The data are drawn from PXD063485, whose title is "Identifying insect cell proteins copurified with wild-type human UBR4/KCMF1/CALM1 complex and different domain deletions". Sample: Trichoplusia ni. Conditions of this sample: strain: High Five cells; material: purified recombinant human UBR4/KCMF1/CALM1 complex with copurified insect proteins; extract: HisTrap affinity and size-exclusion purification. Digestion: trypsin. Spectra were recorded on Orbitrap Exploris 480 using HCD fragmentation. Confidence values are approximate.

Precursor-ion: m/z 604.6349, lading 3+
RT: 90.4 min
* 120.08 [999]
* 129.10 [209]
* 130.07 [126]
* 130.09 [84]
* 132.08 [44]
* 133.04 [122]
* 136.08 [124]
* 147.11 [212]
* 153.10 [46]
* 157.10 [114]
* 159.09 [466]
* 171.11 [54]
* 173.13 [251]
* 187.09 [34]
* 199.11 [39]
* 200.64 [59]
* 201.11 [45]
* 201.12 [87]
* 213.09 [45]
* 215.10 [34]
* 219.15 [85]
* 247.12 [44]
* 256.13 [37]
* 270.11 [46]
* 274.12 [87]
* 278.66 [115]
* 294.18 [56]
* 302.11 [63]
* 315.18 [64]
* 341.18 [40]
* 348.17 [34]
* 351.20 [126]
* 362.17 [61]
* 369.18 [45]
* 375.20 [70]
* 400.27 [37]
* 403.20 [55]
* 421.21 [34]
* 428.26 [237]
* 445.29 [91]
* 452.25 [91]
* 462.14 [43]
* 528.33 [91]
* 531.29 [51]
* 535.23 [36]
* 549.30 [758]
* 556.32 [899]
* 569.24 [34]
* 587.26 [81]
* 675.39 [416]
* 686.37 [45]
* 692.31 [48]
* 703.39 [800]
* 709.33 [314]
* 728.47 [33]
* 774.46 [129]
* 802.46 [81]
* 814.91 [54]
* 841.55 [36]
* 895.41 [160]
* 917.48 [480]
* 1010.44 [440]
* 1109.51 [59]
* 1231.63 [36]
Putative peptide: [+57.0215]-RTIQFVDWC[+57.0215]PTGFK (prob. 70%)
Precursor neutral mass: 1810.883 Da
Labelled peaks: 120.08: Imm-F; 129.10: y1-H2O; 130.09: y1-NH3; 133.04: Imm-C(cam); 147.11: y1; 159.09: Imm-W; 171.11: int PT-CO; 199.11: int PT; 215.10: int VD; 256.13: int PTG; 274.12: int DW-CO; 278.66: b4^2; 294.18: y2; 302.11: int DW; 315.18: b2; 351.20: y3; 362.17: int FVD; 375.20: int QFV; 400.27: a3; 403.20: int PTGF; 428.26: b3; 452.25: y4; 462.14: int DWC[+57.0215]; 528.33: a4; 531.29: y5-H2O; 549.30: y5; 556.32: b4; 675.39: a5; 686.37: b5-NH3; 692.31: y6-NH3; 703.39: b5; 709.33: y6; 774.46: a6; 802.46: b6; 895.41: y7; 917.48: b7; 1010.44: y8; 1109.51: y9